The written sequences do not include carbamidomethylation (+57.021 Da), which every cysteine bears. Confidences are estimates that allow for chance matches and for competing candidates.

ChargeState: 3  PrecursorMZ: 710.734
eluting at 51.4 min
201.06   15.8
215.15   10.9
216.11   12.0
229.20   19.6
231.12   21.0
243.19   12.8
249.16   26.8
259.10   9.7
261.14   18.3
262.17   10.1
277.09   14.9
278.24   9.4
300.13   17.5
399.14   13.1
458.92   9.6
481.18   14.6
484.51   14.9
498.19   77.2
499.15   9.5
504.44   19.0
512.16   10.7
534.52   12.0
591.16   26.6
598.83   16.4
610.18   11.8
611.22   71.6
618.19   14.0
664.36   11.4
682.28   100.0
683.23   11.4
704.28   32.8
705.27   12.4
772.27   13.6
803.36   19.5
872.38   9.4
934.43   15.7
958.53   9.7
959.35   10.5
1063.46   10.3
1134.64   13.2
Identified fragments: 261.14 y2 +NK; 504.44 y5 +GSV; 591.16 y6 +S; 704.28 y7 +L; 803.36 y8 +V; 934.43 y9 +M; 1063.46 y10 +E; 1134.64 y11 +A; 682.28 y13^2+ +EV; 534.52 b10^2+; 598.83 b11^2+ +E; 664.36 b12^2+ +M; 705.27 y7 13C
Ranking: {"KTTKPVLEVAEMVLSGSVNK": "99%"}
Mods: none | Monoisotopic mass: 2129.1766 Da | Intensity explained: 39% | Bonds covered: 9 of 19 | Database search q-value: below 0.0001 | Residues the ladder does not order: K1-L7, E8-V9, G16-V18, N19-K20

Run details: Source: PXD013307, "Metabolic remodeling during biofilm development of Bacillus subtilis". The sample was prepared from Bacillus subtilis subsp. subtilis NCIB 3610 = ATCC 6051 = DSM 10. Sample conditions: strain: NCIB 3610; material: pellicle biofilm cells; time: 32 h. Digestion of the proteins employed trypsin. The experiment used HCD for fragmentation. Fragment tolerance: 0.5 m/z.